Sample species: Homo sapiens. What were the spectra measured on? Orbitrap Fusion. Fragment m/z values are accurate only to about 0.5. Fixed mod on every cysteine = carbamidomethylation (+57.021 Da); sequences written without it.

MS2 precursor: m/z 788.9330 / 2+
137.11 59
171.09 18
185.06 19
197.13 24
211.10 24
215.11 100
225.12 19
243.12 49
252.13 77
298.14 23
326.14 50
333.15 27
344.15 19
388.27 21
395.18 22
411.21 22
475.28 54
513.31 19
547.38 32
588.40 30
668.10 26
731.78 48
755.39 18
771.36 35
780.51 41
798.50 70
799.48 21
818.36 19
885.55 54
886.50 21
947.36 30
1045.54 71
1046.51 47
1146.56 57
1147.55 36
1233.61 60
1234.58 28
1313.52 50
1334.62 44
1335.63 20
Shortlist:
#1 ELTSTCSPIISK[+8.0142]PK[+8.0142] - very strong
Modified residues: a heavy SILAC label on K12 and a heavy SILAC label on K14
Formula: C55[13C]12H117N13[15N]4O23S
Calculated monoisotopic mass: 1575.8513 Da
Matched intensity: 69%
Protein match: Heat shock 70 kDa protein 4 (HSPA4, P34932)
Location: 774-787
Organism: Homo sapiens
Neutral mass: 1575.851 Da
Order not shown by the fragments: E1-L2, P8-I9, P13-K14
Interpreted peaks:
252.13	y2
388.27	y3
475.28	y4
588.40	y5
798.50	y7
885.55	y8
1045.54	y9
1146.56	y10
1233.61	y11
1334.62	y12
668.10	y12^2
243.12	b2
344.15	b3
137.11	y1-H2O
225.12	b2-H2O
326.14	b3-H2O
215.11	a2
799.48	y7+i
886.50	y8+i
1046.51	y9+i
1147.55	y10+i
1234.58	y11+i
1335.63	y12+i